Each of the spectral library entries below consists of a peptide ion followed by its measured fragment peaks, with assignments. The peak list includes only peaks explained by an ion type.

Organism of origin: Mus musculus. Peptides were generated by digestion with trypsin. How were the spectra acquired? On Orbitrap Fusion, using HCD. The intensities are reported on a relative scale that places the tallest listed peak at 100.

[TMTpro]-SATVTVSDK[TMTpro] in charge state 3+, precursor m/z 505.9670
173.129,30 [int. TV-28]; 175.072,4 [int. SD-28]; 183.113,11 [int. TV-18];
201.123,13 [int. TV]; 203.067,7 [int. SD]; 305.216,13 [tag ion];
392.247,14 [b1]; 451.321,58 [y1]; 463.285,36 [b2];
536.338,9 [a3]; 546.322,31 [b3-18]; 564.333,100 [b3];
566.348,41 [y2]; 645.390,10 [b4-18]; 653.380,81 [y3];
663.401,57 [b4]; 746.438,65 [b5-18]; 752.450,7 [y4];
764.449,33 [b5]; 853.493,4 [y5]
P(correct): 99%

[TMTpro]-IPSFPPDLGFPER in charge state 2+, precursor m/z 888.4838
120.081,12 [immonium F]; 175.119,21 [y1]; 227.104,5 [int. PE];
305.216,32 [tag ion]; 310.141,8 [int. PPD]; 384.188,11 [y3-17];
390.305,45 [a1]; 401.217,6 [y3]; 418.300,74 [b1];
605.307,7 [y5]; 718.390,61 [y6]; 749.454,8 [b4];
930.473,9 [y8]; 1027.522,22 [y9]; 1174.593,9 [y10];
1340.663,9 [y12-18]; 1358.677,100 [y12]
P(correct): 99%

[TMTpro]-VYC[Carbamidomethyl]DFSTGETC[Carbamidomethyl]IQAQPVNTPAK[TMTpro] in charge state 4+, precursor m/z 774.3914
101.071,6 [immonium Q]; 120.081,40 [immonium F]; 136.076,15 [immonium Y];
169.134,12 [int. PV-28]; 187.072,11 [int. GE]; 197.129,8 [int. PV];
200.103,8 [int. QA]; 216.098,14 [int. NT]; 242.149,8 [int. IQ];
262.086,11 [int. TC[Carbamidomethyl]]; 288.119,9 [int. TGE]; 305.216,9 [tag ion];
310.209,32 [y3^2]; 311.173,18 [int. PVN]; 328.162,12 [int. QAQ];
351.729,8 [y4-18^2]; 376.289,7 [a1]; 404.284,47 [b1];
412.221,10 [int. PVNT]; 451.322,77 [y1]; 506.810,10 [y7-18^2];
515.814,8 [y7^2]; 522.359,28 [y2]; 567.348,23 [b2];
619.412,100 [y3]; 720.456,12 [y4]; 727.383,10 [b3];
834.510,15 [y5]; 842.406,88 [b4]; 989.475,39 [b5];
1012.611,10 [y7-18]; 1030.623,25 [y7]; 1058.498,11 [b6-18];
1076.504,16 [b6]; 1177.564,9 [b7]
P(correct): 99%